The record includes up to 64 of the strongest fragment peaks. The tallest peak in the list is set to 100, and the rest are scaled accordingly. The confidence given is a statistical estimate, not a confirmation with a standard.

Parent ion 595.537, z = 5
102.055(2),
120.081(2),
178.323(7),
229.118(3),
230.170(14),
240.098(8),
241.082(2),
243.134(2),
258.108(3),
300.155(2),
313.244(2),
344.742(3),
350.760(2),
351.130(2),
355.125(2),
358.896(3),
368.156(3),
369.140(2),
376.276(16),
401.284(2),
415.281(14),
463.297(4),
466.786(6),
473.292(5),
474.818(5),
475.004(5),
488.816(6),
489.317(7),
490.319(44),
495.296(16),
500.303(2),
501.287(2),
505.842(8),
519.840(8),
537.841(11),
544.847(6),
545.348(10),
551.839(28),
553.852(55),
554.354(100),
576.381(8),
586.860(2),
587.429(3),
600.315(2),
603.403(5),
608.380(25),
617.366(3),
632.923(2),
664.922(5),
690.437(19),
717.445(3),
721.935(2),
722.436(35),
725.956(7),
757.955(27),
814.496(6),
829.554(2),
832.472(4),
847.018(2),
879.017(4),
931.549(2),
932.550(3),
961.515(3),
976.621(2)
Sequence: [TMT6plex]-K[TMT6plex]TPM[Oxidation]GIILDALEQQEDNINK[TMT6plex]
Confidence: high, 99%
Mods: a TMT 6/10/11-plex tag on the N-terminus, a TMT 6/10/11-plex tag on K1, oxidation on M4 and a TMT 6/10/11-plex tag on K20
Molecular formula: C121[13C]12H224N29[15N]3O41S
Share of listed intensity explained: 46%
Observed mass: 2972.649 Da
Ions assigned: imm E 102.055, internal-LD 229.118, intact tag 230.170, internal-EQ-H2O 240.098, internal-LE 243.134, internal-EQ 258.108, internal-LDA 300.155, b2 2+ 344.742, y1 376.276, b4 2+ 466.786, y2-NH3 473.292, y2 490.319, b5 2+ 495.296, b6 2+ 551.839, b1 587.429, y8-H2O 2+ 600.315, y3 603.403, b7 2+ 608.380, b8 2+ 664.922, y4 717.445, b9 2+ 722.436, b10 2+ 757.955, b11 2+ 814.496, y5 832.472, b12 2+ 879.017, y6 961.515

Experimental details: The origin of the sample is Mus musculus. Sample details: strain: C57BL/6J; material: quadriceps muscle; extract: TiO2 phosphopeptide enrichment (acetyl-lysine flow-through); sex: male; mixed groups: young, aged, aged + Corylin, pooled reference. Cleaved with trypsin. MS/MS acquired on Orbitrap Fusion Lumos.